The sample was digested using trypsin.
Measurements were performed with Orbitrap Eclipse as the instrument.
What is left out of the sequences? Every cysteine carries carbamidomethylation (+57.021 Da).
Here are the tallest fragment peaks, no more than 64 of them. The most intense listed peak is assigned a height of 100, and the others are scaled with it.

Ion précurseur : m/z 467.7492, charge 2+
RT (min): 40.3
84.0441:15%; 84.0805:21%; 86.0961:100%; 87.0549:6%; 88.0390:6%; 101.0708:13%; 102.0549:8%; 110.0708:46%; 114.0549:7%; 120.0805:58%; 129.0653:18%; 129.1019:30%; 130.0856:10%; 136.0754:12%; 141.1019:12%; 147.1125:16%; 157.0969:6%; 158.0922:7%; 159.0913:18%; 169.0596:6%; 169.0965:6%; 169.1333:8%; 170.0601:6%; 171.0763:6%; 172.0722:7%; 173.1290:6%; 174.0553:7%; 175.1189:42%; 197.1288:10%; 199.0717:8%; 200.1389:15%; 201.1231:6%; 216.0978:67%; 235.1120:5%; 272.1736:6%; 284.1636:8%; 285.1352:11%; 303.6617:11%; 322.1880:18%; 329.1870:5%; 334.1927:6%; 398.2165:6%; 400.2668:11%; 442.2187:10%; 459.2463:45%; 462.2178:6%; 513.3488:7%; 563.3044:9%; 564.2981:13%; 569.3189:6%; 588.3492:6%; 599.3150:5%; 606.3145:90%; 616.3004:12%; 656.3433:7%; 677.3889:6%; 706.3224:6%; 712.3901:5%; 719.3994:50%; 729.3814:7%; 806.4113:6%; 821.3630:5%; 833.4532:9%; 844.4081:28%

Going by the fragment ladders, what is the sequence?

With m/z 467.7492 and charge 2+, the precursor has a neutral mass of 933.484 Da.

y ladder from the C-terminus, baseline water + proton = 19.018:
y1 175.1189: +156.1011 = R
y2 322.1880: +147.0691 = F
y3 459.2463: +137.0583 = H
y4 606.3145: +147.0682 = F
y5 719.3994: +113.0849 = L/I
Taking the last y ion from MH+ leaves 215.09 = possibly N + T, or Q + S

From these steps alone: {215.09}LFHFR. Each L may be isoleucine.

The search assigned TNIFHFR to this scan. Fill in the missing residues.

215.09: TN, 215.091 by calculation
Whole peptide: calculated 933.482 Da, measured 933.484.

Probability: 99%
Annotation: imm(L/I) = 86.0961, imm(N) = 87.0549, imm(H) = 110.0708, imm(F) = 120.0805, y1-NH3 = 158.0922, y1 = 175.1189, b2-NH3 = 199.0717, b2 = 216.0978, internal FH = 285.1352, y4 2+ = 303.6617, y2 = 322.1880, internal IFH = 398.2165, y3-NH3 = 442.2187, y3 = 459.2463, y4 = 606.3145, y5 = 719.3994